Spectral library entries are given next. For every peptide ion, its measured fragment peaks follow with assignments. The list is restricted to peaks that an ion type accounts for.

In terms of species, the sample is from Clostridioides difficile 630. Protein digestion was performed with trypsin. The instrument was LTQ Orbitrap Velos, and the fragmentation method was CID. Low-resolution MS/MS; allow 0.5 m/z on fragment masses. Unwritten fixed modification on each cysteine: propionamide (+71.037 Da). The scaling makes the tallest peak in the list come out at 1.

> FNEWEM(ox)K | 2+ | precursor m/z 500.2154
262.12 0.38 b2
294.18 0.16 y2
374.32 0.07 b3-NH3
391.30 0.22 b3
405.20 0.10 y3-H2O
423.28 0.19 y3
426.91 0.07 y6++
560.26 0.03 b4-NH3
577.45 0.06 b4
609.35 0.54 y4
610.36 0.11 y4 13C
706.39 0.09 b5
738.40 1.00 y5
739.45 0.30 y5 13C
836.51 0.07 b6-NH3
852.49 0.18 y6
853.43 0.16 b6
Probability: 0.99